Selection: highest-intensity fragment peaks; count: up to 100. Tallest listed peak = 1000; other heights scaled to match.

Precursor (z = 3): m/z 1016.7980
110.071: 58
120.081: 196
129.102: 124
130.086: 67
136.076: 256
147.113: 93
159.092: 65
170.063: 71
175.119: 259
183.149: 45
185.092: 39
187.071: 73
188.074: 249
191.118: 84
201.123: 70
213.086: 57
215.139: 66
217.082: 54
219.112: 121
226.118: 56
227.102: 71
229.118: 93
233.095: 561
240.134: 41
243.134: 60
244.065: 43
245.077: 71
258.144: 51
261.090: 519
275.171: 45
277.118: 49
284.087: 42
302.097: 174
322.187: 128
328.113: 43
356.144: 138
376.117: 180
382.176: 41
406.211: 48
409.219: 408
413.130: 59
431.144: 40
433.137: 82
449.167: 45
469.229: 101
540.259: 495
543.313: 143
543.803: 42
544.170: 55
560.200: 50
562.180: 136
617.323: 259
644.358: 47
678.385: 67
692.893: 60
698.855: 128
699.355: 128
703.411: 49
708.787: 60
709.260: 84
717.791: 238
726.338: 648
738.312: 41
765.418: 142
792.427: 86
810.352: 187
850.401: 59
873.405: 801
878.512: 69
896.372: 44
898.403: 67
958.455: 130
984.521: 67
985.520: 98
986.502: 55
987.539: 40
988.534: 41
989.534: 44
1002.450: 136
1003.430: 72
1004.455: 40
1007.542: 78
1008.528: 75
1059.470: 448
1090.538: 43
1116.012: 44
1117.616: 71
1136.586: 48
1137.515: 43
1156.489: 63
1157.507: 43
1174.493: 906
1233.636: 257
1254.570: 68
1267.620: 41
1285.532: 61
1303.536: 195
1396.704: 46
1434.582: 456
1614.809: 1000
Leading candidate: N(deam)VDPYERDQLRVKMEDGEFWMSFR, probability 0.70 or NVDPYERDQ(deam)LRVKMEDGEFWMSFR, probability 0.15
From protein: Calpain-1 catalytic subunit (CAPN1, P07384); Protein positions: 316-339; Organism: Homo sapiens; Measured neutral mass: 3047.372 Da
What each peak is (top candidate): y1 175.119; y2 322.187; y3 409.219; y4 540.259; y5 726.338; y6 873.405; y7 1002.450; y8 1059.470; y9 1174.493; y10 1303.536; y11 1434.582; y11^2 717.791; b13 1614.809; y9-H2O 1156.489; y10-H2O 1285.532; y11-H2O^2 708.787; int. DP-CO 185.092; int. GE 187.071; int. DP 213.086; int. ED-CO 217.082; int. ME-CO 233.095; int. ED 245.077; int. ME 261.090; int. EF 277.118; int. EDG-H2O 284.087; int. EDG 302.097; int. MED 376.117; int. MEDG 433.137; int. DGEF 449.167; imm F 120.081; imm Y 136.076; imm W 159.092

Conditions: Organism(s): Homo sapiens. The fragments were produced by HCD.